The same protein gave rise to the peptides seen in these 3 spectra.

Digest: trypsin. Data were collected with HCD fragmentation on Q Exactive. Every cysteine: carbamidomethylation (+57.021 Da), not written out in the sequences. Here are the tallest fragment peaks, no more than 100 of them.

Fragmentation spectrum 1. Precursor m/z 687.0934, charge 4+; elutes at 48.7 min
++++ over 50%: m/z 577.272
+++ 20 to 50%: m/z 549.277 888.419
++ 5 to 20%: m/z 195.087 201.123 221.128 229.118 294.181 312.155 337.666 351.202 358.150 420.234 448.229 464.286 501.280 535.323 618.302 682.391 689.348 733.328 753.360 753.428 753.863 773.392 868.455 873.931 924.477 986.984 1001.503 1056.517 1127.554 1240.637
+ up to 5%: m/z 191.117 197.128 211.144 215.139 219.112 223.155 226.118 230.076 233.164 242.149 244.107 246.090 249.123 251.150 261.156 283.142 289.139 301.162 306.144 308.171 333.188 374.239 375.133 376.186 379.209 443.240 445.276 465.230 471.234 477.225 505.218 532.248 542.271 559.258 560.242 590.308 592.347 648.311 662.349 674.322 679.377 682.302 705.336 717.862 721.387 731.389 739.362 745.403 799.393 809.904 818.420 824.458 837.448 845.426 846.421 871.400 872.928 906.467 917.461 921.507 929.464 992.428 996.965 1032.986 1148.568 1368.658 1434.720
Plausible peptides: {"RGSFEPVDLFYGHIAGMDAFALGFK": "99%"}
Matched peaks:
  191.117 internal-AF-CO
  195.087 internal-GH
  197.128 internal-PV
  201.123 internal-DL-CO
  219.112 internal-AF
  223.155 internal-HI-CO
  229.118 internal-DL
  242.149 internal-IAG
  251.150 internal-HI
  289.139 b5++
  294.181 y2
  301.162 b3
  308.171 internal-GHI
  312.155 internal-PVD
  333.188 y6-NH3++
  337.666 b6++
  351.202 y3
  358.150 internal-YGH
  375.133 internal-AGMD
  376.186 internal-DLF
  379.209 internal-GHIA
  420.234 a4
  448.229 b4
  464.286 y4
  471.234 internal-YGHI
  505.218 internal-FYGH
  535.323 y5
  549.277 a5
  559.258 b5-H2O
  560.242 b5-NH3
  577.272 b5
  674.322 b6
  682.391 y6
  689.348 y13++
  717.862 y14++
  745.403 a7
  753.360 b13++
  753.428 y7
  753.863 b13++ isotope
  773.392 b7
  799.393 y15++
  809.904 b14++
  845.426 b15++
  868.455 y8
  871.400 b8-NH3
  872.928 y16++
  873.931 b16++
  888.419 b8
  929.464 y17++
  986.984 y18++
  996.965 b18++
  1001.503 b9
  1056.517 y10
  1127.554 y11
  1148.568 b10
  1240.637 y12
  1368.658 b12
  1434.720 y14

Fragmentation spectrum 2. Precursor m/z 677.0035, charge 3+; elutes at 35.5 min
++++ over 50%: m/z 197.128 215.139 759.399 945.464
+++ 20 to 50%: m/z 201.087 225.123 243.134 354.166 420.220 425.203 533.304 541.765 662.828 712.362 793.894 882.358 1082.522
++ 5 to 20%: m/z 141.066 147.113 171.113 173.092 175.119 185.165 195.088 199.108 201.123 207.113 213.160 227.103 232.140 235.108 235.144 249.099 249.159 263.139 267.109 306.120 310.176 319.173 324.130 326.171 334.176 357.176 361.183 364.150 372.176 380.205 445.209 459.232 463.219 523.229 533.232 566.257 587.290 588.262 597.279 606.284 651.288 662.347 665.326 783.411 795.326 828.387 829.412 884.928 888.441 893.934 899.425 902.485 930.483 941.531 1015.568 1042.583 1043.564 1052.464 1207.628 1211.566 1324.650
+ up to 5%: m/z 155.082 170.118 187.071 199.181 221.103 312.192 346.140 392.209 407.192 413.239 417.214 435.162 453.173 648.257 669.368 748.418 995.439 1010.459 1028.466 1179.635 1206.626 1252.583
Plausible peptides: {"ELEAYVLEHGEPEITSGR": "99%"}
Matched peaks:
  173.092 internal-EA-CO
  175.119 y1
  185.165 internal-VL-CO
  187.071 internal-GE
  195.088 internal-HG
  199.108 internal-EP-CO
  201.087 internal-EA
  207.113 internal-AY-CO
  213.160 internal-VL
  215.139 a2
  225.123 b2-H2O
  227.103 internal-EP
  232.140 y2
  235.108 internal-AY
  235.144 internal-YV-CO
  243.134 b2
  249.099 internal-EH-H2O
  263.139 internal-YV
  267.109 internal-EH
  306.120 internal-EHG-H2O
  319.173 y3
  324.130 internal-EHG
  334.176 internal-AYV
  346.140 internal-EAY-H2O
  354.166 b3-H2O
  364.150 internal-EAY
  372.176 b3
  380.205 y7++
  420.220 y4
  425.203 b4-H2O
  453.173 internal-EHGE
  463.219 internal-EAYV
  533.304 y5
  541.765 y10++
  588.262 b5-H2O
  597.279 y11-H2O++
  662.347 y6
  662.828 y12++
  712.362 y13++
  759.399 y7
  793.894 y14++
  829.412 y15++
  884.928 y16-H2O++
  888.441 y8
  893.934 y16++
  899.425 b16++
  945.464 y9
  1082.522 y10
  1211.566 y11
  1252.583 b11-H2O
  1324.650 y12

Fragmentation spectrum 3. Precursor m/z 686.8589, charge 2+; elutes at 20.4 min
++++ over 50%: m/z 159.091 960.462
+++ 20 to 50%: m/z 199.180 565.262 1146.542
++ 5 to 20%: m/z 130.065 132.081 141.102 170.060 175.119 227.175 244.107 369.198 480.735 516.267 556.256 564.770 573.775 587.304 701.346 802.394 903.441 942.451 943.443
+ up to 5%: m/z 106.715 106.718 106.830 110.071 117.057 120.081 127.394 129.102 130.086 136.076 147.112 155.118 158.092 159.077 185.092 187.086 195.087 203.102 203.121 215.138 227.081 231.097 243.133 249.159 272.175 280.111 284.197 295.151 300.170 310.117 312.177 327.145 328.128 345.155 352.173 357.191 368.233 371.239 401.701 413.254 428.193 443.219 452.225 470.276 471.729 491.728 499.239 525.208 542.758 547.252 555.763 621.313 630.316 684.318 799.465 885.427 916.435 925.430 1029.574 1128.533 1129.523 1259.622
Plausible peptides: {"LLWGTTNAFGHR": "99%"}
Matched peaks:
  110.071 H immonium
  120.081 F immonium
  158.092 y1-NH3
  159.077 internal-GT
  159.091 W immonium
  175.119 y1
  185.092 internal-TT-H2O
  195.087 internal-GH
  199.180 a2
  203.102 internal-TT
  227.175 b2
  244.107 internal-WG
  272.175 internal-LW-CO
  295.151 y2-NH3
  300.170 internal-LW
  312.177 y2
  327.145 internal-WGT-H2O
  345.155 internal-WGT
  352.173 y3-NH3
  357.191 internal-LWG
  369.198 y3
  401.701 y7++
  413.254 b3
  443.219 y8-H2O++
  452.225 y8++
  470.276 b4
  471.729 y9-H2O++
  480.735 y9++
  499.239 y4-NH3
  516.267 y4
  564.770 y10-H2O++
  565.262 y10-NH3++
  573.775 y10++
  587.304 y5
  621.313 y11-H2O++
  630.316 y11++
  684.318 y6-NH3
  701.346 y6
  802.394 y7
  885.427 y8-H2O
  903.441 y8
  942.451 y9-H2O
  943.443 y9-NH3
  960.462 y9
  1128.533 y10-H2O
  1129.523 y10-NH3
  1146.542 y10
  1259.622 y11

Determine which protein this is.
Xylose isomerase (xylA2, L7VN56, Thermoclostridium stercorarium).

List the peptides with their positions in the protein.
LLWGTTNAFGHR (138-149), RGSFEPVDLFYGHIAGMDAFALGFK (345-369), ELEAYVLEHGEPEITSGR (408-425).

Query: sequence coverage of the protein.
The protein has 441 residues and they cover 55 of them (12%).